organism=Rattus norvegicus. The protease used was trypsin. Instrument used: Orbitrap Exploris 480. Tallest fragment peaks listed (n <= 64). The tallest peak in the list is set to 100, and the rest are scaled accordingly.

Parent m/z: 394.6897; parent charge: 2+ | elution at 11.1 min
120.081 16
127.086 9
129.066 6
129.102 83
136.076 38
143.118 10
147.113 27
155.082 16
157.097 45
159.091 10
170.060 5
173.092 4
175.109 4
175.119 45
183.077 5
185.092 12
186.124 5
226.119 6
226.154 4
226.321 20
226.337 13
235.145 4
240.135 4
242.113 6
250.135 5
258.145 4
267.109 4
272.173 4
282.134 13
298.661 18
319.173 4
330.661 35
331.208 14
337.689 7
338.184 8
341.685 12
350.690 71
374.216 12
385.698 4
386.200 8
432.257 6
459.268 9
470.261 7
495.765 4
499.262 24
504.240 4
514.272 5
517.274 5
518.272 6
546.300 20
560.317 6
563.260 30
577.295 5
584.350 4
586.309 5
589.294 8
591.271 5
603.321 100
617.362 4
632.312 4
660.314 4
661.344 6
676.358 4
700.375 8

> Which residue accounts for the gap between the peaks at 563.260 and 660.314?
The step is 97.054; proline (P) has residue mass 97.053 and matches it.

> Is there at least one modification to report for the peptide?
Yes. Reportable: oxidation on M5.

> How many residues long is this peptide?
Residues: 8.

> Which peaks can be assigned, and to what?
ion	m/z
y1	175.119
y3	319.173
y5	563.260
y5^2	282.134
y6	660.314
y6^2	330.661
b2	129.066
b3	226.119
y5-CH4SO	499.262
y5-CH4SO^2	250.135
y6-CH4SO^2	298.661

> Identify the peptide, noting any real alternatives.
  AGPPM(+15.99)GSR: 0.95
Likely interfering peptide: SPGSQGVR [z=2] - b2 185.092, b3 242.113, y3 331.208, y4 459.268, y5 546.300, y6 603.321, y7 700.375